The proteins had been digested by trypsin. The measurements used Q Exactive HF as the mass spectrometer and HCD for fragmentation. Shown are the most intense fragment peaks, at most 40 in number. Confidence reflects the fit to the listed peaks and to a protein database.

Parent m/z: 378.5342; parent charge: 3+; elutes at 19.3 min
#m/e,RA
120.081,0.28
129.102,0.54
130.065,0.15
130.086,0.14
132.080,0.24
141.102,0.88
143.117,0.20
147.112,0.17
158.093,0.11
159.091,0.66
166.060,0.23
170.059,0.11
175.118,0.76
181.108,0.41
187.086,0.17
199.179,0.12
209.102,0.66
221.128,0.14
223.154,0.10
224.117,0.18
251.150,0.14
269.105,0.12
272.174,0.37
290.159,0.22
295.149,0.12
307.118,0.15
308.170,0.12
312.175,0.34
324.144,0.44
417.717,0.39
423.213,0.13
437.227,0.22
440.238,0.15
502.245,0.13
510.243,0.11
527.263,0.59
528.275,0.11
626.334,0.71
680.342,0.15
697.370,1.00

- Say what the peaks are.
  175.12: y1
312.18: y2
440.24: y3
527.26: y4
626.33: y5
697.37: y6
417.72: y7++
437.23: b3
158.09: y1-NH3
295.15: y2-NH3
510.24: y4-NH3
680.34: y6-NH3
502.25: y8-NH3++
272.17: a2
181.11: internal HA-CO
209.10: internal HA
308.17: internal HAV
324.14: internal WH
159.09: immonium W

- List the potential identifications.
  LWHAVSQHR
Match confidence: 0.99